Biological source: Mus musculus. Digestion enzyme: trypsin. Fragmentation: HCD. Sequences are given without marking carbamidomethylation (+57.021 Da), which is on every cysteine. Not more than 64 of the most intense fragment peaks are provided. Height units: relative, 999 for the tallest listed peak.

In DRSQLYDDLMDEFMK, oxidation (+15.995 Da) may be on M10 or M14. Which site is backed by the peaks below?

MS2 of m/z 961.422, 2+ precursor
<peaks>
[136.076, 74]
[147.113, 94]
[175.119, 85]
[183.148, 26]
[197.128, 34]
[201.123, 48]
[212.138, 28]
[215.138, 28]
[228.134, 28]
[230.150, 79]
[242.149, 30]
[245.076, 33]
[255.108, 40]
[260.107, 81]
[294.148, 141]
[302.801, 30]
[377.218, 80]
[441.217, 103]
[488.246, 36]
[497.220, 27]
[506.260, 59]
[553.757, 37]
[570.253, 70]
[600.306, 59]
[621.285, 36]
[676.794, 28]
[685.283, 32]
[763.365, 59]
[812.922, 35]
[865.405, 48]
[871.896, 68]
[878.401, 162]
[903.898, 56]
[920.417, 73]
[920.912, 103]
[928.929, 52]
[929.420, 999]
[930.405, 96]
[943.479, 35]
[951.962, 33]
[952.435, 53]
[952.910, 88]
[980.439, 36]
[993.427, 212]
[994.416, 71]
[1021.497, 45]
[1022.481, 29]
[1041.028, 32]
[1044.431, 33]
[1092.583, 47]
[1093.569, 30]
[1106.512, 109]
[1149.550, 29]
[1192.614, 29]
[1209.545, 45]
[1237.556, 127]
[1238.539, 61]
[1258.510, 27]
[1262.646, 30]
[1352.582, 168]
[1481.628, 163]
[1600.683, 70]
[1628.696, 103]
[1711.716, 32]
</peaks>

Localization to M14 is in line with y2+ at 294.148, b11+ at 1352.582 and b12+ at 1481.628; localization to M10 is not. So it is M14: DRSQLYDDLMDEFM(ox)K.

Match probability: 99%
Peaks accounted for:
147.113	y1+
294.148	y2+
441.217	y3+
570.253	y4+
685.283	y5+
929.420	y7+
1044.431	y8+
903.898	y14++
600.306	b5+
763.365	b6+
878.401	b7+
993.427	b8+
497.220	b8++
1106.512	b9+
553.757	b9++
1237.556	b10+
1352.582	b11+
676.794	b11++
1481.628	b12+
1628.696	b13+
230.150	y2-CH4SO+
377.218	y3-CH4SO+
506.260	y4-CH4SO+
621.285	y5-CH4SO+
980.439	y8-CH4SO+
255.108	b2-NH3+
1711.716	b14-CH4SO+
952.910	p-NH3++
242.149	int(QL)
245.076	int(DE)
136.076	imm Y